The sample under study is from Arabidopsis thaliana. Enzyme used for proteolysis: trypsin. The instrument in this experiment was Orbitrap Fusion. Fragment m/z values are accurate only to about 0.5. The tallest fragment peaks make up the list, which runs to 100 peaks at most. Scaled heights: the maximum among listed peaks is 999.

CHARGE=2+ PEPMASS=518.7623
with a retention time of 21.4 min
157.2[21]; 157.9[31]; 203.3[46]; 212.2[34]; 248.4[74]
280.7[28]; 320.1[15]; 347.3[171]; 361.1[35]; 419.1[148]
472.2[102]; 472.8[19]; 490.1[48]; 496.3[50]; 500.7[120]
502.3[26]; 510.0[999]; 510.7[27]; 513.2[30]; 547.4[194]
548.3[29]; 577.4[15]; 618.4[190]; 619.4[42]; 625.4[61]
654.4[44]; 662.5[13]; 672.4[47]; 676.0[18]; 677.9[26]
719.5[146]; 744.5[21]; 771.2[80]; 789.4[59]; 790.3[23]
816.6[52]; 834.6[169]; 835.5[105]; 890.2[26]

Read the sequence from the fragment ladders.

Taking the precursor at m/z 518.7623 with its charge of 2+, we get a neutral mass of 1035.510 Da.

For the y series, read from the C-terminus and start from water plus a proton (19.018):
y ion 347.3: +328.3 = a gap, left open
y ion 547.4: +200.1 = a gap, perhaps A + E, or L/I + S, or T + V
y ion 618.4: +71.0 = A
y ion 719.5: +101.1 = T
y ion 834.6: +115.1 = D
Whole peptide (MH+) minus the last y ion: 201.9 = a gap, perhaps A + M, or D + S, or T + T

b series, reading in from the N-terminus, initial value a proton (1.007):
b ion 419.1: +418.1 = a gap, left open
b ion 490.1: +71.0 = A
b ion 577.4: +87.3 = S
b ion 789.4: +212.0 = a gap, perhaps D + P, or L/I + V
From: last b ion; to: whole peptide (MH+ - H2O); difference: 229.1 = a gap, perhaps D + N, or K/Q + T

The complement of y 347.3 lies 112.8 from b 577.4: L/I
The complement of y 347.3 lies 99.2 from b 789.4: V

The steps fix (201.9 Da)DTASLV(229.1 Da), where a mass stands for residues that they leave open. L = Leu or Ile.

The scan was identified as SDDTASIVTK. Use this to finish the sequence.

SD weighs 202.059, for the gap of 201.9.
TK weighs 229.143, for the gap of 229.1.
Its calculated mass is 1035.508 Da, and the precursor gives 1035.510.

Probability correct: 0.99
Fragment matches: y3 = 347.3; y5 = 547.4; y6 = 618.4; y7 = 719.5; y8 = 834.6; b4 = 419.1; b5 = 490.1; b6 = 577.4; b8 = 789.4; y8-H2O = 816.6; b5-H2O = 472.2; b7-H2O = 672.4; p-H2O++ = 510.0; y5 iso1 = 548.3; y6 iso1 = 619.4; b8 iso1 = 790.3; y8 iso1 = 835.5